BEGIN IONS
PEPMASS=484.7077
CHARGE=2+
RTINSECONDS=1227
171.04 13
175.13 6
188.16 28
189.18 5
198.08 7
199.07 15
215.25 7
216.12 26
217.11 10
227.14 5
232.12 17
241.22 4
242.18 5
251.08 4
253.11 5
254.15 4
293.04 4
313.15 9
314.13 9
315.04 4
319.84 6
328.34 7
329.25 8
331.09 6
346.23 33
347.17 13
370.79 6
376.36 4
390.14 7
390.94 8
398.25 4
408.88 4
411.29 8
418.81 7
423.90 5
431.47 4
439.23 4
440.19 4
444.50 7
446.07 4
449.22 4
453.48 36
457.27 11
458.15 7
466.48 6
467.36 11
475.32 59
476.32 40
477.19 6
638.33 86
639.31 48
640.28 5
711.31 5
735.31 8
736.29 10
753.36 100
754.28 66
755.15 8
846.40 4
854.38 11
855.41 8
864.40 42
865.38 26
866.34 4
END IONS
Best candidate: NTDYENGR - almost certain
Modifications: none
Monoisotopic mass: 967.3995 Da
Mass error: +1.4 ppm
Explained intensity: 46%
Order taken from the database: none
Ions assigned: 175.13 y1; 188.16 a2; 198.08 b2-H2O; 199.07 b2-NH3; 216.12 b2; 232.12 y2; 313.15 b3-H2O; 329.25 y3-NH3; 331.09 b3; 346.23 y3; 457.27 y4-H2O; 475.32 y4; 638.33 y5; 735.31 y6-H2O; 736.29 y6-NH3; 753.36 y6; 854.38 y7

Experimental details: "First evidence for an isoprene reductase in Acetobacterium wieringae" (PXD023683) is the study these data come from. Recorded for this sample: organism: enrichment culture (Acetobacterium wieringae and Comamonas sp.); material: cells; medium: H2/bicarbonate minimal medium; treatment: isoprene; time: 10 days. Protease used: trypsin. The fragmentation method was HCD, and the measurements were made on Orbitrap Fusion Lumos. Fragment masses are of low resolution, good to about 0.5 m/z.